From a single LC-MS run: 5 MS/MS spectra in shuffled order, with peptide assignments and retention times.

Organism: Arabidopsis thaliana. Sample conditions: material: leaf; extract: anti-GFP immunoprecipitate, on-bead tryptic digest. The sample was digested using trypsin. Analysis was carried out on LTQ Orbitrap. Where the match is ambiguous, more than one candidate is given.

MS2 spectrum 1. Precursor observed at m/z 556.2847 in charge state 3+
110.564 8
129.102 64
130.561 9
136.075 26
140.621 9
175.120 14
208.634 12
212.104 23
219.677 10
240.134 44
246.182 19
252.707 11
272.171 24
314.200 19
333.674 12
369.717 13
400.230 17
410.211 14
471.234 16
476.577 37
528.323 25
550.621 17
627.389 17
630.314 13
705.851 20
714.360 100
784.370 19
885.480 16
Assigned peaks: 175.120 (y(1)) | 212.104 (int(PN)) | 240.134 (b(2)) | 272.171 (y(2)) | 314.200 (y(5)^2) | 369.717 (y(6)-H2O^2) | 400.230 (y(3)) | 476.577 (y(12)^3) | 528.323 (y(4)) | 627.389 (y(5)) | 705.851 (y(12)-NH3^2) | 714.360 (y(12)^2) | 885.480 (y(7))
Sequence: [-17.0265]-QKPNTTEEEVKQPR (confidence 0.99)
tR = 37.1 min

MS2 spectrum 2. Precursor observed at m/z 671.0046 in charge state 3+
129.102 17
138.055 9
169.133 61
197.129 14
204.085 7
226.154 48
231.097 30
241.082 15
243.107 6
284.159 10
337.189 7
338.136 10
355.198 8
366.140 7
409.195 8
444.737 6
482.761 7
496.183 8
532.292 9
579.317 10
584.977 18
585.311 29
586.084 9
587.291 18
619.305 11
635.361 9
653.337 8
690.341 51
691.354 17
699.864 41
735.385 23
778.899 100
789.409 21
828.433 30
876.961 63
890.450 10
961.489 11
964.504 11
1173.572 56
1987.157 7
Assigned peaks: 129.102 (y(1)-H2O) | 169.133 (int(PV-CO)) | 197.129 (int(PV)) | 226.154 (int(PK)) | 231.097 (a(2)) | 241.082 (b(2)-H2O) | 243.107 (int(QN)) | 284.159 (int(PVS)) | 338.136 (b(3)-H2O) | 355.198 (int(PVSA)) | 584.977 (y(17)^3) | 585.311 (y(17)^3 13C) | 587.291 (y(11)^2) | 619.305 (y(5)) | 690.341 (y(6)) | 691.354 (y(13)-NH3^2) | 699.864 (y(13)^2) | 735.385 (y(14)^2) | 778.899 (y(15)^2) | 789.409 (y(7)) | 828.433 (y(16)^2) | 876.961 (y(17)^2) | 890.450 (y(8)) | 961.489 (y(9)) | 1173.572 (y(11))
Sequence: EEPVSAPKPDATVAQNTEK (confidence 0.99)
tR = 47.4 min

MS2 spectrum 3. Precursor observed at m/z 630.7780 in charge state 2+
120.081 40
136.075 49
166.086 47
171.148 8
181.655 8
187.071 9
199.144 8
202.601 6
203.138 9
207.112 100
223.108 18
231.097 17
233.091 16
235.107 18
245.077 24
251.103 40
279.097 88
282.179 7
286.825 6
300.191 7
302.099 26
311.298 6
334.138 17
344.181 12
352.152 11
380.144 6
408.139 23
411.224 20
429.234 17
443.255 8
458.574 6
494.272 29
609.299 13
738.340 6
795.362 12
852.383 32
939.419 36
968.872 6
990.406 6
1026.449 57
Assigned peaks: 120.081 (imm(F)) | 136.075 (imm(Y)) | 187.071 (int(GE)) | 207.112 (a(2)) | 235.107 (b(2)) | 245.077 (int(ED)) | 302.099 (int(GED)) | 494.272 (y(4)) | 609.299 (y(5)) | 738.340 (y(6)) | 795.362 (y(7)) | 852.383 (y(8)) | 939.419 (y(9)) | 1026.449 (y(10))
Sequence: SFSSGGEDGYVR (confidence 0.99)
tR = 44.6 min

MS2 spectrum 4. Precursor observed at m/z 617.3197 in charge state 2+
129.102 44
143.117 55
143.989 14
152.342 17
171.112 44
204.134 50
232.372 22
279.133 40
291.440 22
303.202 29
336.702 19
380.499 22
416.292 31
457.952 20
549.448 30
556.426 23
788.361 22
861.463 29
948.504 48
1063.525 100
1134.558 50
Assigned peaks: 129.102 (y(1)-H2O) | 143.117 (a(2)) | 171.112 (b(2)) | 204.134 (y(2)) | 303.202 (y(3)) | 416.292 (y(4)) | 861.463 (y(8)) | 948.504 (y(9)) | 1063.525 (y(10)) | 1134.558 (y(11))
Sequence: VADSSEQTLVGK (confidence 0.99)
tR = 40.9 min

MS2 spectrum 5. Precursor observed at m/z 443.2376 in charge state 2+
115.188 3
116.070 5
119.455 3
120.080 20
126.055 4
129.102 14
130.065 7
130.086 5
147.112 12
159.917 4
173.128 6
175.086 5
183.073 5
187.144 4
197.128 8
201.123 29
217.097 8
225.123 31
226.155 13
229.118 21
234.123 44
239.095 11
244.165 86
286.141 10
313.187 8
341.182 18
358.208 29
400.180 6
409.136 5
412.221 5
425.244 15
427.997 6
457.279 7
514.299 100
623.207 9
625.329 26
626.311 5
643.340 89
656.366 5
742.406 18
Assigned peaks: 116.070 (a(1)) | 129.102 (y(1)-H2O) | 130.086 (y(1)-NH3) | 147.112 (y(1)) | 201.123 (int(VE-CO)) | 225.123 (b(2)-H2O) | 226.155 (y(2)-H2O) | 229.118 (int(VE)) | 244.165 (y(2)) | 286.141 (int(VEG)) | 341.182 (y(3)-NH3) | 358.208 (y(3)) | 400.180 (int(EGVN)) | 457.279 (y(4)) | 514.299 (y(5)) | 625.329 (y(6)-H2O) | 626.311 (y(6)-NH3) | 643.340 (y(6)) | 742.406 (y(7))
Sequence: [+42.0106]-TVEGVNPK (confidence 0.99)
tR = 41.5 min